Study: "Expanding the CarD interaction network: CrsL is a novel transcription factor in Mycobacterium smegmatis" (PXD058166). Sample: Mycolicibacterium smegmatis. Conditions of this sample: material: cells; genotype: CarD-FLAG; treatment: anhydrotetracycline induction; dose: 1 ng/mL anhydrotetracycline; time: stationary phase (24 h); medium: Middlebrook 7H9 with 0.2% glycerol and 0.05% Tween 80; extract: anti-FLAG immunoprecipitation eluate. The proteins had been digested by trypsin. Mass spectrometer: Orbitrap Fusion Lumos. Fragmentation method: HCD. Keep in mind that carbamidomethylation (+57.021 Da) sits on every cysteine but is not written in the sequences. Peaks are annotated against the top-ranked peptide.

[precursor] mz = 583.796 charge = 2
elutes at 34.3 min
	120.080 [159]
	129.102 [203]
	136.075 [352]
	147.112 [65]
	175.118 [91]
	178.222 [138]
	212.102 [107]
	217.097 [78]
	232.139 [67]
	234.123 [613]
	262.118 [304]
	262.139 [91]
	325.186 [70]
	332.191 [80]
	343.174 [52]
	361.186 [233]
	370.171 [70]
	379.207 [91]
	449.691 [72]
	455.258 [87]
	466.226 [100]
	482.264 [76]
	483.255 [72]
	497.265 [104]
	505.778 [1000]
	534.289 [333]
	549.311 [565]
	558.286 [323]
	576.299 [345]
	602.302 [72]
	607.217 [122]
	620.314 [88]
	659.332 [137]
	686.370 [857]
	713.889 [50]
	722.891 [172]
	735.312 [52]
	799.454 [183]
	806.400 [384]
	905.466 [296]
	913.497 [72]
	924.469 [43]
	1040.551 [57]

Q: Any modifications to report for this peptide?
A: Negative.

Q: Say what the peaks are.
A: 120.080 -> immonium F, 129.102 -> y1-H2O, 147.112 -> y1, 234.123 -> a2, 262.118 -> b2, 332.191 -> y3, 343.174 -> b3-H2O, 361.186 -> b3, 558.286 -> y5, 659.332 -> y6, 806.400 -> y7, 905.466 -> y8

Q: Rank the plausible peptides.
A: NFVFTPEGQK
Confidence: firm